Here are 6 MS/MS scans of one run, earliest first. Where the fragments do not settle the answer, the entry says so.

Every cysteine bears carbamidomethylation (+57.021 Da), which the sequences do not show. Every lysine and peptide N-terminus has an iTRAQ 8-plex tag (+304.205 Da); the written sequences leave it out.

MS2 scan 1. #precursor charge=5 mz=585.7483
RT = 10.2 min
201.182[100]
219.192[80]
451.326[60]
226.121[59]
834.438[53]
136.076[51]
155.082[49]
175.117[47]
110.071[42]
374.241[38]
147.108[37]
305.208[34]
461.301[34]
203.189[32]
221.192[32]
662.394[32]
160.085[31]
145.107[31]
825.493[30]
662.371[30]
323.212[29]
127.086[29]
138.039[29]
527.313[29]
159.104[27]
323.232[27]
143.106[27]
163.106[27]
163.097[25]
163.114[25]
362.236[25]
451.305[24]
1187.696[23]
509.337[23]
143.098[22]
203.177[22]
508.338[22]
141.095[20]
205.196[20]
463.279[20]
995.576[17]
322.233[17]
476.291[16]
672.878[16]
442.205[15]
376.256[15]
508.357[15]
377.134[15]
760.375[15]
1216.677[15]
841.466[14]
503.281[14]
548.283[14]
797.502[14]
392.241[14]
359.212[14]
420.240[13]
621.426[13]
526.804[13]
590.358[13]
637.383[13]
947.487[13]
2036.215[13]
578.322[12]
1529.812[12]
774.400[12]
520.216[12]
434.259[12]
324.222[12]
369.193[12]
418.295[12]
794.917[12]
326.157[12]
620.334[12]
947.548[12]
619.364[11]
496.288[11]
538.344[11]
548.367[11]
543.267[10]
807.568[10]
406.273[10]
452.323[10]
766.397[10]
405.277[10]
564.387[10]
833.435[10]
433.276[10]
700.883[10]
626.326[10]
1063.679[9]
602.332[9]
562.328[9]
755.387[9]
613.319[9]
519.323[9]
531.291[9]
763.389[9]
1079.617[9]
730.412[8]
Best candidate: no reliable match

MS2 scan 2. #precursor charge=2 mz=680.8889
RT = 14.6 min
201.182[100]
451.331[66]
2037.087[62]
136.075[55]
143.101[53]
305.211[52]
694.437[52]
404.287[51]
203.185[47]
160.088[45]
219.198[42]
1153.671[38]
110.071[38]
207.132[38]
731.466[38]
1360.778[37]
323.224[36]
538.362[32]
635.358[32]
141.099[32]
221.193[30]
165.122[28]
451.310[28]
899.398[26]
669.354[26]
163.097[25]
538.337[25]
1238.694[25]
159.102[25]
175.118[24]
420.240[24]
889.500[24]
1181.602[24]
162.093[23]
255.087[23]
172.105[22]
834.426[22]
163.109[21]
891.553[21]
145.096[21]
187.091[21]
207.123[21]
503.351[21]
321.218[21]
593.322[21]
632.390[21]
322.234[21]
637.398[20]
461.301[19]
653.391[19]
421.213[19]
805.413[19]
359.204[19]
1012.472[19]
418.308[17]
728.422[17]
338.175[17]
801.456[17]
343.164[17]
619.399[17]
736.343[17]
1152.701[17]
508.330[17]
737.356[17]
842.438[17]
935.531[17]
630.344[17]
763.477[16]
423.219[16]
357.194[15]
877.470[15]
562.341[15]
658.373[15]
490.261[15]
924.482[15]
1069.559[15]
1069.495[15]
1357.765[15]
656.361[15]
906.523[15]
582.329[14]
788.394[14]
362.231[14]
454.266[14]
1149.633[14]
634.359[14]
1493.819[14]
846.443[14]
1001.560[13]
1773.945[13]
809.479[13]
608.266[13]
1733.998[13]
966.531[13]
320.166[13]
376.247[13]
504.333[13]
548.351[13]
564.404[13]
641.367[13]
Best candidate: unidentified

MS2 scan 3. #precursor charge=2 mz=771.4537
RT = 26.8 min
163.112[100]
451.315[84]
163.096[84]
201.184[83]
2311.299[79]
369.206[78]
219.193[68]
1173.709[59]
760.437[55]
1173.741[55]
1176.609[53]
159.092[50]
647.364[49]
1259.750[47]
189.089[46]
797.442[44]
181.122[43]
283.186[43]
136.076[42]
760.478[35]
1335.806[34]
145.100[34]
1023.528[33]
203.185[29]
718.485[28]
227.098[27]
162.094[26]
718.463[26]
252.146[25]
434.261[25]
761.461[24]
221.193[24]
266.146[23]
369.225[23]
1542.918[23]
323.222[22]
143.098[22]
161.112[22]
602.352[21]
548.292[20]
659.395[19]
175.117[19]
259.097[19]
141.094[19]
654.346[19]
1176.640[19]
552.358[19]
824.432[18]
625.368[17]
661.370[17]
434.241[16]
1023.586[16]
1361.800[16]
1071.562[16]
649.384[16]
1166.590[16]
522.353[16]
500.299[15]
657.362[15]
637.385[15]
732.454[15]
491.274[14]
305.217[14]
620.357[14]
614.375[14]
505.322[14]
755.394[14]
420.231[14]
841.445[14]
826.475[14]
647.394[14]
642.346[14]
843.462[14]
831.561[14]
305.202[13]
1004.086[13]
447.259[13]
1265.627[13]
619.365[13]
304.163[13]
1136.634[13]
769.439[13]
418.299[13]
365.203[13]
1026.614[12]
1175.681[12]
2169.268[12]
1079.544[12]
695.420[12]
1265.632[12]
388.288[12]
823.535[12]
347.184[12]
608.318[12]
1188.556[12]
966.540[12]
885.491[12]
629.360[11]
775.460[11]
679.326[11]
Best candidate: ENLVTETK
Certainty: weak
Other candidates: none
Marked peaks: b1 (434.261), y1 (451.315), b2 (548.292), y2 (552.358), b3 (661.370), b4 (760.437), b5-H2O (843.462)

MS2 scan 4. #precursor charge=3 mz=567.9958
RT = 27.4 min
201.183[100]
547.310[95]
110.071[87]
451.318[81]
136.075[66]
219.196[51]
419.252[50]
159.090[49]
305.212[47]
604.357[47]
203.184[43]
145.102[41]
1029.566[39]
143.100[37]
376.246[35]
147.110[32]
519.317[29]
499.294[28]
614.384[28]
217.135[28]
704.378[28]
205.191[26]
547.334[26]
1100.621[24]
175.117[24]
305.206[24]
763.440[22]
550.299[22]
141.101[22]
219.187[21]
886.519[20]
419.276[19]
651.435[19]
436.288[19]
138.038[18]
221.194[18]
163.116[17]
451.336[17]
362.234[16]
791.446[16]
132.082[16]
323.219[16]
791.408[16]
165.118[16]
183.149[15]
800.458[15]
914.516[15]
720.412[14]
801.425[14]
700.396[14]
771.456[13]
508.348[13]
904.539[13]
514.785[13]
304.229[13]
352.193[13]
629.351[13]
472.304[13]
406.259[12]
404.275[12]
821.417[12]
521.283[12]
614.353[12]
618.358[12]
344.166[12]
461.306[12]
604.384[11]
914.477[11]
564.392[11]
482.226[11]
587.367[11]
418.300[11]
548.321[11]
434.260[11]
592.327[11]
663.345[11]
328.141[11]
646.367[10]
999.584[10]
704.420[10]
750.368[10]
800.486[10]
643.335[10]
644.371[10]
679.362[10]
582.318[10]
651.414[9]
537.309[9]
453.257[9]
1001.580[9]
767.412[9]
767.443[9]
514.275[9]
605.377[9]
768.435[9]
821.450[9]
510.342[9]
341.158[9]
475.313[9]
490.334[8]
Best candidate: unidentified

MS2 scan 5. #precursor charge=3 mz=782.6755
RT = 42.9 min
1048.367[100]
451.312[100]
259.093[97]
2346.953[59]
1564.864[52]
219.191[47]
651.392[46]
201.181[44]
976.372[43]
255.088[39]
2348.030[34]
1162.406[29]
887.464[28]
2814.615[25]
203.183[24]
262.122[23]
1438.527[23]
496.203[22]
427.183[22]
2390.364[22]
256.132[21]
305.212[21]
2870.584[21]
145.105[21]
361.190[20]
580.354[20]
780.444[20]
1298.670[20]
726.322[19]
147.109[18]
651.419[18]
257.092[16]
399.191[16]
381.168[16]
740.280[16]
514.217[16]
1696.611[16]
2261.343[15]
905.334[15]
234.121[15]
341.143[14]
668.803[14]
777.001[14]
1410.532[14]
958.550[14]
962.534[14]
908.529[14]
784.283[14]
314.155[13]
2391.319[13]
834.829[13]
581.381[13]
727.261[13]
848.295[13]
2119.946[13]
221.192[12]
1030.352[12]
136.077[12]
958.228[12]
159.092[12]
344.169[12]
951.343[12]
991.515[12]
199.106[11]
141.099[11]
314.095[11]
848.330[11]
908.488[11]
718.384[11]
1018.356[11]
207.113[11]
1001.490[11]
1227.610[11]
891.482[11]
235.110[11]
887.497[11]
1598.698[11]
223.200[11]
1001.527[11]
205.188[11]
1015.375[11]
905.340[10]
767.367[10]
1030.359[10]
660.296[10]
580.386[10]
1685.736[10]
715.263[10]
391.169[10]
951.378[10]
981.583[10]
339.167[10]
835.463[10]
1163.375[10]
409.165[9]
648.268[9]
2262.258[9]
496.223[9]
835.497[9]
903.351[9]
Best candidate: no peptide assigned

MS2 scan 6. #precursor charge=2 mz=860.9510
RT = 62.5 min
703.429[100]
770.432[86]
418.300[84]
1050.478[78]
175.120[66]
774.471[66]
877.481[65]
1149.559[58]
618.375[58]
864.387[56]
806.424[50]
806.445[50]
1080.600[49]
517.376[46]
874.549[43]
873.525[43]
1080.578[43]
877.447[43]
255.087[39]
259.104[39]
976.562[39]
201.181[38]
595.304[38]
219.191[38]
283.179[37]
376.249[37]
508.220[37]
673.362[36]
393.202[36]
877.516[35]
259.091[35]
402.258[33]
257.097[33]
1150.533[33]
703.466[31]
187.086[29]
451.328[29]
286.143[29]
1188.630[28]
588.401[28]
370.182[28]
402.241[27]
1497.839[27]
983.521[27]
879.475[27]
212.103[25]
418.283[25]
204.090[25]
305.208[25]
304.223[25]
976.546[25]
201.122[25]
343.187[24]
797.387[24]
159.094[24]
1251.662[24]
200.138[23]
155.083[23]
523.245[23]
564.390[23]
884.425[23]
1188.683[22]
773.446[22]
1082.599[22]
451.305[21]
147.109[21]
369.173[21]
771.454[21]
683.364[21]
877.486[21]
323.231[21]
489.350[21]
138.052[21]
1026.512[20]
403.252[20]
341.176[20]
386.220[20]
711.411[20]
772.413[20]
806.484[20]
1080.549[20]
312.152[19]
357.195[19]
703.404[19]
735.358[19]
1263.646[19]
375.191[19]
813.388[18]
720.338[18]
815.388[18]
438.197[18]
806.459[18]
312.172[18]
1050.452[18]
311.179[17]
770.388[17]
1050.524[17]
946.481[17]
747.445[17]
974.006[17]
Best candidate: none found
Several fragments fit a peptide of similar m/z: ALEMGAVETLIVWENLDMSR (3+, m/z 861.12): y1 (175.120), y4 (508.220), b3 (618.375), y7 (864.387), b6 (877.481), b7 (976.546)

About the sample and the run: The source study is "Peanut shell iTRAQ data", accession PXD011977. Sample from Arachis hypogaea. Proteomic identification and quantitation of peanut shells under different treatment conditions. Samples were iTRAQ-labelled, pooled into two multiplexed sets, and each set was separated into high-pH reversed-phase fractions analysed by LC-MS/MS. Digestion was done with trypsin. Tandem mass spectra were obtained on TripleTOF 5600.